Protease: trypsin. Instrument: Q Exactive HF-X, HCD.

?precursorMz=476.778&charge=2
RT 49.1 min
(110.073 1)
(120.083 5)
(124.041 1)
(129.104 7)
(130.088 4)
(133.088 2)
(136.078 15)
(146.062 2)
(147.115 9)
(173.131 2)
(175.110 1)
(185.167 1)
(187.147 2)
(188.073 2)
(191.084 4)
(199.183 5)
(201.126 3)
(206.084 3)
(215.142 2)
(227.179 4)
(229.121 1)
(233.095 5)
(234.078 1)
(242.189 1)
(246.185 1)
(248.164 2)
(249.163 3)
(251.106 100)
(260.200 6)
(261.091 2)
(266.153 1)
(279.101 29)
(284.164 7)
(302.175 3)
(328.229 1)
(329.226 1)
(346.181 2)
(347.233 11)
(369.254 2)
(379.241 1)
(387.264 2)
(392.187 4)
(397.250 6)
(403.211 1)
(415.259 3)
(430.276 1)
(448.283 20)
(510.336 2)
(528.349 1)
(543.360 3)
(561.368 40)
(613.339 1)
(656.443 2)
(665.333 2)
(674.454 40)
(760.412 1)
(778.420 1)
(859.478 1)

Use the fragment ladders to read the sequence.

Precursor (2+) at m/z 476.778: neutral mass 951.541 Da.

Start at 19.018 (water plus a proton) and follow the y series from the C-terminus:
y1 147.115: +128.097 = K
y2 260.200: +113.085 = L/I
y3 347.233: +87.033 = S
y4 448.283: +101.050 = T
y5 561.368: +113.085 = L/I
y6 674.454: +113.086 = L/I
Difference between MH+ and the last y ion: 278.09 = a gap consistent with D + Y, or F + M, or M + M(+15.99)

b ladder, read from the N-terminal end, beginning with a proton (1.007):
b2 279.101: +278.094 = a gap consistent with D + Y, or F + M, or M + M(+15.99)
b3 392.187: +113.086 = L/I

Putting the steps together: <278.094>LLTSLK. This is not a full sequence. Mass does not tell L from I, so L stands for either.

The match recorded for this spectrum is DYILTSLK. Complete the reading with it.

278.094: DY, 278.090 by calculation
The peptide's calculated mass is 951.528 Da.

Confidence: high, 99%
Marked peaks: 251.106 a2, 561.368 y5, 674.454 y6, 279.101 b2, 448.283 y4, 136.078 imm Y, 347.233 y3, 147.115 y1, 129.104 y1-H2O, 284.164 int. LTS-H2O, 260.200 y2, 199.183 int. IL-CO, 227.179 int. IL, 392.187 b3, 130.088 y1-NH3, 543.360 y5-H2O, 201.126 int. SL, 302.175 int. LTS, 415.259 int. ILTS, 215.142 int. LT, 261.091 b2-H2O, 656.443 y6-H2O, 187.147 int. LT-CO, 173.131 int. SL-CO, 242.189 y2-H2O, 328.229 int. ILT, 329.226 y3-H2O, 430.276 y4-H2O